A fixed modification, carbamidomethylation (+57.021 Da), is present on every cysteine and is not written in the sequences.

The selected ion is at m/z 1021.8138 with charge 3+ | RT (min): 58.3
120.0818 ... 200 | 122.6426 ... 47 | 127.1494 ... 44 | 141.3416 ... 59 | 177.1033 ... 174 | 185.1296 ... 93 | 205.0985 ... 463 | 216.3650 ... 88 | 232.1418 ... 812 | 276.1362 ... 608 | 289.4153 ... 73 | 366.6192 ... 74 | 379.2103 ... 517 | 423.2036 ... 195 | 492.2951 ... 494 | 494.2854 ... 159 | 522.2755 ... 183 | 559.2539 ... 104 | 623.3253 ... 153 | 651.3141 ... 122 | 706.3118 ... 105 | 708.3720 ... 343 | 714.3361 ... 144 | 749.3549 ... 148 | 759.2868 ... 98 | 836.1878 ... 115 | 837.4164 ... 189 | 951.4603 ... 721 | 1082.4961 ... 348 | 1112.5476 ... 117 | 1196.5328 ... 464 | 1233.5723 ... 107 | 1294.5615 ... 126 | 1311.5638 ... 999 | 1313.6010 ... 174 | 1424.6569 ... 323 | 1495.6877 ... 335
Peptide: GFAFVEFELAEDAAAAIDNMNESELFGR
Confidence in the match: 99%
Modified residues: none; Formula: C136H199N33O46S; Monoisotopic mass: 3062.3968 Da; Precursor mass error: +7.4 ppm; Intensity explained: 83%; Bond coverage: 16 of 27; Protein's organism: Homo sapiens; Stretches of unproven order: G1-F2, F7-A15, S23-E24, G27-R28
Ion assignments: y11 at 1311.56, y2 at 232.14, y8 at 951.46, b3 at 276.14, y3 at 379.21, y4 at 492.30, y10 at 1196.53, b2 at 205.10, y9 at 1082.50, y6 at 708.37, y13 at 1495.69, y12 at 1424.66, imm(F) at 120.08, b4 at 423.20, y7 at 837.42, b5 at 522.28, a2 at 177.10, a6 at 623.33, y11-NH3 at 1294.56, b6 at 651.31, int LA at 185.13

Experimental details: Sample: Homo sapiens. Enzyme: trypsin. The peptide ions were fragmented by HCD.